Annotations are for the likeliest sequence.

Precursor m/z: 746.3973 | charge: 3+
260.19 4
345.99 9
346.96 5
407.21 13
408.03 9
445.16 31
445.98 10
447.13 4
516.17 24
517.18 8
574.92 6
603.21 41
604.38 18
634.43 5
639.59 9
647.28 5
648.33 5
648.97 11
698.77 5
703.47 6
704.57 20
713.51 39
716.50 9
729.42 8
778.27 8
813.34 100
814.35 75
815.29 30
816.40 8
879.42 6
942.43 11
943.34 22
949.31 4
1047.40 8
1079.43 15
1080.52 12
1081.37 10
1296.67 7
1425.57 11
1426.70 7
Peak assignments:
260.19 y2
407.21 y8++
445.16 y4
445.98 y4 iso1
516.17 y5
517.18 y5 iso1
574.92 b11-H2O++
603.21 y6
604.38 y6 iso1
639.59 b12-H2O++ or b12-NH3++
716.50 y7
778.27 b7
813.34 y8
879.42 b8
942.43 y9
1079.43 b10
1080.52 b10 iso1
Candidates, best first:
#1 LDLLHSVTAESEEPLSAGQIK	99%
Modifications: none; Elemental formula: C97H161N25O35; Calculated monoisotopic mass: 2236.1587 Da; Intensity explained: 51%; Cleavages seen: 10 of 20; Neutral mass: 2236.170 Da; Residues the ladder does not order: L1-V7, A9-E10, S11-E12, G18-Q19, I20-K21

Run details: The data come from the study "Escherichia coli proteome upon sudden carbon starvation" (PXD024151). The sample was sourced from Escherichia coli. Recorded for this sample: material: cells. Protease: trypsin. These are CID spectra acquired on LTQ Orbitrap Elite. Fragment tolerance: 0.5 m/z.